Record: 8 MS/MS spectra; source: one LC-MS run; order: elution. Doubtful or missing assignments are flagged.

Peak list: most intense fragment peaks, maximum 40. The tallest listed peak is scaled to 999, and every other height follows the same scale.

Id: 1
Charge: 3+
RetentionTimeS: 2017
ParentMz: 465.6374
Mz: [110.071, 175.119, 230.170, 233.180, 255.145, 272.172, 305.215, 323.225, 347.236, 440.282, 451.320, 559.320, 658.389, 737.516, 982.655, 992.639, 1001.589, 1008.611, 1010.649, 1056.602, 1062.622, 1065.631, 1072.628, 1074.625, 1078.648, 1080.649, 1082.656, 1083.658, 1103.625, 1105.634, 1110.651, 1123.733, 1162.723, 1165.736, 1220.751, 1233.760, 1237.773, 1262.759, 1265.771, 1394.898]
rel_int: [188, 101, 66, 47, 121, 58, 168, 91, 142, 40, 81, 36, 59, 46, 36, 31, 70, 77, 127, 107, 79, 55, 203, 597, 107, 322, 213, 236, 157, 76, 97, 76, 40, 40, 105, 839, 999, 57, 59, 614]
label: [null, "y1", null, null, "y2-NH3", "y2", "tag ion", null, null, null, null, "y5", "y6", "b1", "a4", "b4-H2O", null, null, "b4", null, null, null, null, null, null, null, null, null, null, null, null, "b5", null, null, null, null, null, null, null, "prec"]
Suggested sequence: (+304.21)-K(+304.21)VSSLPR (confidence 0.90)
Formula: C50[13C]14H113N13[15N]4O16 | Explained intensity: 22% | Protein's organism: Rattus norvegicus

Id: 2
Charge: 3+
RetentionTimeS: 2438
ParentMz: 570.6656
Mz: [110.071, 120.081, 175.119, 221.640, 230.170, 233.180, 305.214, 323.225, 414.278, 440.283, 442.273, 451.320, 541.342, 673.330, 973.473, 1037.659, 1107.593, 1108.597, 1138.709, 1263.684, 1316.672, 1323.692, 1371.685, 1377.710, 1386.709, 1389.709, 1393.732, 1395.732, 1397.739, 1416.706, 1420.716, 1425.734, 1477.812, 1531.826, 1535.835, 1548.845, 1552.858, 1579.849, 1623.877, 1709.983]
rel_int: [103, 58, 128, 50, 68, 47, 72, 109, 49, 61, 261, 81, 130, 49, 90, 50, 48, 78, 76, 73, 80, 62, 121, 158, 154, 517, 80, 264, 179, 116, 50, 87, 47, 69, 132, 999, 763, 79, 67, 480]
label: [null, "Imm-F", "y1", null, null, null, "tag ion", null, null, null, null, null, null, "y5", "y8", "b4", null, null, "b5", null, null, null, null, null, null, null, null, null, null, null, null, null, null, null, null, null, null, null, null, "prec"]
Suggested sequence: (+304.21)-K(+304.21)NSVTYSFR (confidence 0.90)
Formula: C65[13C]14H126N16[15N]4O21 | Explained intensity: 16% | Protein's organism: Rattus norvegicus

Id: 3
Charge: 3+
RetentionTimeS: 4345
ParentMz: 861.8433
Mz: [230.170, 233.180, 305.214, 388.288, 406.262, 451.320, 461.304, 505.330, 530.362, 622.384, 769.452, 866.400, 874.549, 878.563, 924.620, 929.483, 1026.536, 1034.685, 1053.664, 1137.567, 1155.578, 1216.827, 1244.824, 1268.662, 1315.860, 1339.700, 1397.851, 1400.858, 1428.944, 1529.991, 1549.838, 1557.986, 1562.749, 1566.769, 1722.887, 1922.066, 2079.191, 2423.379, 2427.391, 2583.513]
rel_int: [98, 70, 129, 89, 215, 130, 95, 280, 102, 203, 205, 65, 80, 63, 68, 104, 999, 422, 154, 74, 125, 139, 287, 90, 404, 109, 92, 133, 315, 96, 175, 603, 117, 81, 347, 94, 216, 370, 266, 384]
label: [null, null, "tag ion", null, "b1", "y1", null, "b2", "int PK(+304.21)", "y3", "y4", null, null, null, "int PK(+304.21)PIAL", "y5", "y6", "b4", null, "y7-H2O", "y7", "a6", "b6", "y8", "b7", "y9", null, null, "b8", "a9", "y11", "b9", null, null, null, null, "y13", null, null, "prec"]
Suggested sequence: (+304.21)-TVPK(+304.21)PIALEPC(+57.02)FGNK(+304.21) (confidence 0.99)
Formula: C100[13C]21H198N22[15N]6O30S | Explained intensity: 73% | Protein's organism: Rattus norvegicus

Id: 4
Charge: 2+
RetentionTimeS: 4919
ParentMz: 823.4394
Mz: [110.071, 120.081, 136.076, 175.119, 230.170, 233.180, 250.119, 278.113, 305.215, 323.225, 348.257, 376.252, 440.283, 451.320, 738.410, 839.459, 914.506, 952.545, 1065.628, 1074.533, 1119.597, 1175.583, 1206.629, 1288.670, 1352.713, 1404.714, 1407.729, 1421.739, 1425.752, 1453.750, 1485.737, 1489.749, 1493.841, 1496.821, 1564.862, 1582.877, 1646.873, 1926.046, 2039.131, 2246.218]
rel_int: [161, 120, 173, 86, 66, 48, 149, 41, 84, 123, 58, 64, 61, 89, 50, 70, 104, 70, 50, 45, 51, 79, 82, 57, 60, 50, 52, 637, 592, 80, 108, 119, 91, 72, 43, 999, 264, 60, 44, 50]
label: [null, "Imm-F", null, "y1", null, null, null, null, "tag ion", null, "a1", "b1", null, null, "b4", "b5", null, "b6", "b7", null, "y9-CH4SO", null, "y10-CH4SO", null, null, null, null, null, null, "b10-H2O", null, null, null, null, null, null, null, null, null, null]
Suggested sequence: (+304.21)-ASFQTLIQM(+15.99)MR (confidence 0.50) or (+304.21)-ASFQTLIQMM(+15.99)R (confidence 0.40)
Protein's organism: Rattus norvegicus

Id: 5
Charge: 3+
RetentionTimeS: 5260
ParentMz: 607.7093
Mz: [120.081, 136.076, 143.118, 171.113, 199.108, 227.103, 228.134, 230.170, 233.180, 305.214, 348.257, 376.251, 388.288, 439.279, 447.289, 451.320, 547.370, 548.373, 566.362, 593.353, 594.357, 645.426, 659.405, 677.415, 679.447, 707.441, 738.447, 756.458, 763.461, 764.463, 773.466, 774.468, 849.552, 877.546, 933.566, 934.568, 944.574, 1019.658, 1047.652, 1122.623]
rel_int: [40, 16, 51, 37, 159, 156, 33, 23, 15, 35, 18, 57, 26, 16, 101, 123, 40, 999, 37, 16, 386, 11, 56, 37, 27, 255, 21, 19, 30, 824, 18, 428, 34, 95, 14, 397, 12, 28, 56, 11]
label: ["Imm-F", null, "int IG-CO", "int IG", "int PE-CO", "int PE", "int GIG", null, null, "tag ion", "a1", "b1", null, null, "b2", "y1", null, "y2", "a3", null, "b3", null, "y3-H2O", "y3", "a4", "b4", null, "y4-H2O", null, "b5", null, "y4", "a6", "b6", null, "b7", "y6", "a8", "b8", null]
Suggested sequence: (+304.21)-AAFIGIGLPEPK(+304.21) (confidence 0.99)
Formula: C74[13C]14H143N15[15N]4O21 | Explained intensity: 95% | Protein's organism: Rattus norvegicus

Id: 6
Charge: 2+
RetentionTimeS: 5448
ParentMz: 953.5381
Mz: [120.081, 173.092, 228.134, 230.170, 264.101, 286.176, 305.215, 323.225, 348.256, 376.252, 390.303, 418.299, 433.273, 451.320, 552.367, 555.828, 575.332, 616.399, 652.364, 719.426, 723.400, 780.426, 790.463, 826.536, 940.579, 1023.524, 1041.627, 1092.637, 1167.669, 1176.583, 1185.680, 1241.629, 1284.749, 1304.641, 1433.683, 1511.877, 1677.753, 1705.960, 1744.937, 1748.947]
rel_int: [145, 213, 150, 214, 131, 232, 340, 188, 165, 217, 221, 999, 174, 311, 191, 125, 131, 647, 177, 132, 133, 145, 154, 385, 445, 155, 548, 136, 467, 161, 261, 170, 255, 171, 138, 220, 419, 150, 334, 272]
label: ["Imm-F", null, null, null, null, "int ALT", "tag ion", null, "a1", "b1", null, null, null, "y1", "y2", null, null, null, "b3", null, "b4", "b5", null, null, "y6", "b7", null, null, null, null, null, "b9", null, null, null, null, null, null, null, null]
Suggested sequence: (+304.21)-AFEAGWGFALTK(+304.21) (confidence 0.99)
Formula: C79[13C]14H138N16[15N]4O22 | Explained intensity: 28%

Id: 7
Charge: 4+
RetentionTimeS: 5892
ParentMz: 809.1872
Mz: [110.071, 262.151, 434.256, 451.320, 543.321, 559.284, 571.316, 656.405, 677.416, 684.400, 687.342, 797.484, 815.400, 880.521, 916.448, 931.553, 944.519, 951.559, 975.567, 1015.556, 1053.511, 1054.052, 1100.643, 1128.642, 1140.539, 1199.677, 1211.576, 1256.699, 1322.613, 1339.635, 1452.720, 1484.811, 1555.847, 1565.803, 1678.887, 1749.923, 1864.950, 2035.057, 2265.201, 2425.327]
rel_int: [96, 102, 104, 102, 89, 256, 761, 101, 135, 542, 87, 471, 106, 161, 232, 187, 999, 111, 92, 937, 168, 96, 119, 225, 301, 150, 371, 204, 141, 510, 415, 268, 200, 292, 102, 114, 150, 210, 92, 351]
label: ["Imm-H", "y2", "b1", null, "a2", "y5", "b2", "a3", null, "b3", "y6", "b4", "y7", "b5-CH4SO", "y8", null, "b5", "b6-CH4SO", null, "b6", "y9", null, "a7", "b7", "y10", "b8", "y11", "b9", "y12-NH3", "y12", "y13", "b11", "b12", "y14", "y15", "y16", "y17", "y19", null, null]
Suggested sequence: (+304.21)-EHLLM(+15.99)ALAGIDALLIQASHTQQPAESR (confidence 0.99)
Formula: C134[13C]7H234N38[15N]2O44S | Explained intensity: 90% | Protein's organism: Rattus norvegicus

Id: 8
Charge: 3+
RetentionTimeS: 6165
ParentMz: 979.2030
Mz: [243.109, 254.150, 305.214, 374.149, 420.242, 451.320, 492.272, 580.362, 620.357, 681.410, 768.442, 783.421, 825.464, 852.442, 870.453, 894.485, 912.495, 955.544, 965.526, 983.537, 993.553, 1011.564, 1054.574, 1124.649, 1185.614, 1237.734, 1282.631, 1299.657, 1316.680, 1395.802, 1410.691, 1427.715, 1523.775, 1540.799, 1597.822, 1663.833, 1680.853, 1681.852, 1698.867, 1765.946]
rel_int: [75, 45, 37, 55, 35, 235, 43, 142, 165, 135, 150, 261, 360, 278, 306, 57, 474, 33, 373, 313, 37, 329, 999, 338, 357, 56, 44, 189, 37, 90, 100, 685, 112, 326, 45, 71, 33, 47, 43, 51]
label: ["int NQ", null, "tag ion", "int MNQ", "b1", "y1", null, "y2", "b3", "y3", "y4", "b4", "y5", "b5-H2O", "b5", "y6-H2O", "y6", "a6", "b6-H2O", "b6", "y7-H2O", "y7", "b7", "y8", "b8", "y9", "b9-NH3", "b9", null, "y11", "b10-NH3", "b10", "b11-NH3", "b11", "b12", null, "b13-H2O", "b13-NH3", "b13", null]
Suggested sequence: (+304.21)-DSIYSLAMNQLGTIIVSGSTEK(+304.21) (confidence 0.99)
Formula: C116[13C]14H217N27[15N]4O42S | Explained intensity: 97% | Protein's organism: Rattus norvegicus

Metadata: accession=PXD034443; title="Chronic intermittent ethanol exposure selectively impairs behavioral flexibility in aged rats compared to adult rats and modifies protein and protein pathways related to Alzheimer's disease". The material is from Rattus norvegicus. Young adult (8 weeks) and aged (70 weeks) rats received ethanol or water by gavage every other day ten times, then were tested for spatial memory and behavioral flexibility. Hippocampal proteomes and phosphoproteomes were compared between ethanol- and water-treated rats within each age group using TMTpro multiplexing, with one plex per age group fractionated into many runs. Sample details: material: hippocampus; time: aged (70 weeks old at start); tmt mix: ethanol gavage and water gavage rats; fraction: 5. Digestion: trypsin. Which instrument? Q Exactive HF.